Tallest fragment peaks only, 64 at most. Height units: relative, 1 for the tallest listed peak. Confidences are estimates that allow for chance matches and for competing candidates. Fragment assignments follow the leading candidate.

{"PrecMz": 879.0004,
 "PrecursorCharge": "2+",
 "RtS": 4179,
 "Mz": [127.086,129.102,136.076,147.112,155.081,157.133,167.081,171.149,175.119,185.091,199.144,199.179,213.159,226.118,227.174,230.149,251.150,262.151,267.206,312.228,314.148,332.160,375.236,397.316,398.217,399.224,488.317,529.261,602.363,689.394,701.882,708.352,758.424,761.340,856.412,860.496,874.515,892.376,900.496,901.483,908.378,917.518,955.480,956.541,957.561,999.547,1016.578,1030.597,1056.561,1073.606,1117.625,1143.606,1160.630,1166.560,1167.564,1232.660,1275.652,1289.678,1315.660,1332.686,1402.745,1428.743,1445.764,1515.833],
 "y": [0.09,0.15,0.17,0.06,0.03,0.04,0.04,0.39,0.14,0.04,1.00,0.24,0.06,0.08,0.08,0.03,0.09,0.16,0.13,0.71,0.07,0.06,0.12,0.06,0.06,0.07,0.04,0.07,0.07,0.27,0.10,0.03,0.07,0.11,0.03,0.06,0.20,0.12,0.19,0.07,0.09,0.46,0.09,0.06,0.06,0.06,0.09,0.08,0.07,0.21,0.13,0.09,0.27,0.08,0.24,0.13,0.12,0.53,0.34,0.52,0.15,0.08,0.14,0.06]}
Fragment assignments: [(175.119, "y(1)+ +R"), (262.151, "y(2)+ +S"), (375.236, "y(3)+ +L"), (488.317, "y(4)+ +L"), (602.363, "y(5)+ +N"), (689.394, "y(6)+ +S"), (860.496, "y(7)+ +K(carb)"), (917.518, "y(8)+ +G"), (1016.578, "y(9)+ +V"), (1073.606, "y(10)+ +G"), (1160.630, "y(11)+ +S"), (1275.652, "y(12)+ +D"), (1332.686, "y(13)+ +G"), (1445.764, "y(14)+ +I"), (199.144, "b(2)+ +VV"), (312.228, "b(3)+ +L"), (900.496, "y(8)-NH3+"), (999.547, "y(9)-NH3+"), (1143.606, "y(11)-NH3+"), (1315.660, "y(13)-NH3+"), (1428.743, "y(14)-NH3+"), (171.149, "a(2)+"), (199.179, "int. LI-CO"), (213.159, "int. VL"), (227.174, "int. LI"), (399.224, "int. LIGD")]
Peptide: VVLIGDSGVGK(carb)SNLLSR (probable)
Modified residues: carbamylation on K11
Formula: C75H133N23O25
Calculated mass: 1755.9843 Da
Precursor error: +1.1 ppm
Matched intensity: 61%
Cleavages seen: 15 of 16
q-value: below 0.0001
Taxon: Dreissena polymorpha
Neutral mass: 1755.986 Da
Order not shown by the fragments: none

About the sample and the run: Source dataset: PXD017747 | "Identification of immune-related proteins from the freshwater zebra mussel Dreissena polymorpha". This sample is of Dreissena polymorpha origin. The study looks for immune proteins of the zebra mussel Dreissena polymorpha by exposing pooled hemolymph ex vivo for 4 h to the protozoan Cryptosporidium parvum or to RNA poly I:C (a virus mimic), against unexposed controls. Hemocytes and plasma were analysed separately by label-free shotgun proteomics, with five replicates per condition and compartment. enzyme=trypsin. Acquisition instrument: Q Exactive HF.